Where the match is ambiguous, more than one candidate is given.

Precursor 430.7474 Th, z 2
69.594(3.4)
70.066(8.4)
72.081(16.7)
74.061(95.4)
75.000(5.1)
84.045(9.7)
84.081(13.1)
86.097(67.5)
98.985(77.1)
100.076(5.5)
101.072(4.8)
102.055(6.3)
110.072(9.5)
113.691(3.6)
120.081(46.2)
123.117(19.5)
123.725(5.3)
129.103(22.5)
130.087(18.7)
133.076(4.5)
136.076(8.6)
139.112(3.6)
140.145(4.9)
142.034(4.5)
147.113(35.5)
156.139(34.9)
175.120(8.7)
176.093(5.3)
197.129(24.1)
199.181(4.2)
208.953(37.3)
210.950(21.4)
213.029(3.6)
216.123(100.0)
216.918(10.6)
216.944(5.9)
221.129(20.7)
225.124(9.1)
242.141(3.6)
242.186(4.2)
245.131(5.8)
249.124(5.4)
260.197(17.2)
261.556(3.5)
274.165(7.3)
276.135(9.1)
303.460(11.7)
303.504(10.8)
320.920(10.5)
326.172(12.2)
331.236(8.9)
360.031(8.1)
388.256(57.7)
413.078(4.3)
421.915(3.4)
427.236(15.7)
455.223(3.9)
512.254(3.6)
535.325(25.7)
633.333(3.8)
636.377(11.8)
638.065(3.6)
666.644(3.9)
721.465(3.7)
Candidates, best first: {"[Gln->pyro-Glu]-QLTFGALK": "99%"}
Formula: C41H65N9O11 | Mass error: -0.1 ppm | Share of listed intensity explained: 48% | Cleavages seen: 6 of 7 | Taxon: Drosophila melanogaster | Precursor neutral mass: 859.480 Da
Ion assignments:
69.594(3.4) = ?
70.066(8.4) = ?
72.081(16.7) = ?
74.061(95.4) = T immonium
75.000(5.1) = ?
84.045(9.7) = a1
84.081(13.1) = K-NH3 immonium
86.097(67.5) = L/I immonium
98.985(77.1) = ?
100.076(5.5) = ?
101.072(4.8) = Q immonium
102.055(6.3) = ?
110.072(9.5) = ?
113.691(3.6) = ?
120.081(46.2) = F immonium
123.117(19.5) = ?
123.725(5.3) = ?
129.103(22.5) = y1-H2O
130.087(18.7) = y1-NH3
133.076(4.5) = ?
136.076(8.6) = ?
139.112(3.6) = ?
140.145(4.9) = ?
142.034(4.5) = ?
147.113(35.5) = y1
156.139(34.9) = ?
175.120(8.7) = ?
176.093(5.3) = ?
197.129(24.1) = a2
199.181(4.2) = ?
208.953(37.3) = ?
210.950(21.4) = ?
213.029(3.6) = ?
216.123(100.0) = ?
216.918(10.6) = ?
216.944(5.9) = ?
221.129(20.7) = ?
225.124(9.1) = b2
242.141(3.6) = ?
242.186(4.2) = y2-H2O
245.131(5.8) = ?
249.124(5.4) = ?
260.197(17.2) = y2
261.556(3.5) = ?
274.165(7.3) = ?
276.135(9.1) = internal FGA
303.460(11.7) = ?
303.504(10.8) = ?
320.920(10.5) = ?
326.172(12.2) = b3
331.236(8.9) = y3
360.031(8.1) = ?
388.256(57.7) = y4
413.078(4.3) = ?
421.915(3.4) = ?
427.236(15.7) = ?
455.223(3.9) = ?
512.254(3.6) = b5-H2O
535.325(25.7) = y5
633.333(3.8) = ?
636.377(11.8) = y6
638.065(3.6) = ?
666.644(3.9) = ?
721.465(3.7) = ?

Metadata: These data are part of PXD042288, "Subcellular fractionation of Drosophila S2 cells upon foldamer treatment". The sample under study is from Drosophila melanogaster. Sample conditions: material: cultured cells; medium: Schneider's Drosophila medium; time: 48 h. The digesting enzyme was trypsin. Fragmentation was carried out by HCD, with Q Exactive HF as the instrument.